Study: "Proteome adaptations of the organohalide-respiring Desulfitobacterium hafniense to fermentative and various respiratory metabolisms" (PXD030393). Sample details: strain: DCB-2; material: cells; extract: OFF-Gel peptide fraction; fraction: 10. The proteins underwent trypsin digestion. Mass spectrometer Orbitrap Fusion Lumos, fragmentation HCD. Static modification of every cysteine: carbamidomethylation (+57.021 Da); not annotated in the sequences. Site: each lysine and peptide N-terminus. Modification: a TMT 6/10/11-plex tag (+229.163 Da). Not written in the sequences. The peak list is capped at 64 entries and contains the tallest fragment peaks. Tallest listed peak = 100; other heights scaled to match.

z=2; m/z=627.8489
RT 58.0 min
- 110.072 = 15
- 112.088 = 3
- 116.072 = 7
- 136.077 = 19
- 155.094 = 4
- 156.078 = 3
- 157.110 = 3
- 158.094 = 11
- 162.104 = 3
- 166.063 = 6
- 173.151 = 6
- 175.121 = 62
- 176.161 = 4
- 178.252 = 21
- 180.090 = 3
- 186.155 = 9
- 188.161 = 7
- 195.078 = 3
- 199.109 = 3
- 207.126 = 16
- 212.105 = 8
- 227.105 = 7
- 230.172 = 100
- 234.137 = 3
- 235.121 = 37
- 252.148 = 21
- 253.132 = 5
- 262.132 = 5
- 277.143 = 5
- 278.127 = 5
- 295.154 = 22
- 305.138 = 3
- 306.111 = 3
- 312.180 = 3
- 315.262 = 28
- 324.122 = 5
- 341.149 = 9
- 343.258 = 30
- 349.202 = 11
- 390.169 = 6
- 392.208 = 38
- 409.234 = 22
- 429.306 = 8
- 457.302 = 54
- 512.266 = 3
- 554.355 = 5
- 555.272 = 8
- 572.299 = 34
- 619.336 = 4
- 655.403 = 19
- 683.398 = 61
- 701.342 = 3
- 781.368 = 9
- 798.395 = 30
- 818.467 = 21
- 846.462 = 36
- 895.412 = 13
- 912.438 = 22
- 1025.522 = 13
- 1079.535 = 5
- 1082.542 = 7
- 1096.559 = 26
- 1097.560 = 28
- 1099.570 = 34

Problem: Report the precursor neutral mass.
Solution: In daltons, 1253.683, from (m/z − 1.00728) × 2.

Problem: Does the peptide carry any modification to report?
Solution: No modifications to list.

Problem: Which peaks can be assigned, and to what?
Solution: Imm-H at 110.07; Imm-R-NH3 at 112.09; Imm-Y at 136.08; y1-H2O at 157.11; y1-NH3 at 158.09; y1 at 175.12; internal-PE-CO at 199.11; internal-PH-CO at 207.13; internal-NP at 212.11; internal-PE at 227.11; whole tag at 230.17; internal-PH at 235.12; y2-NH3 at 295.15; y2 at 312.18; a1 at 315.26; internal-NPE at 341.15; b1 at 343.26; internal-PEY at 390.17; y3-NH3 at 392.21; y3 at 409.23; a2 at 429.31; b2 at 457.30; b3 at 554.36; y4-NH3 at 555.27; y4 at 572.30; precursor-NH3^2 at 619.34; a4 at 655.40; b4 at 683.40; y5 at 701.34; y6-NH3 at 781.37; y6 at 798.40; a5 at 818.47; b5 at 846.46; y7-NH3 at 895.41; y7 at 912.44

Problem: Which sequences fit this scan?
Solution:
1. INPEYPHR (confidence 99%)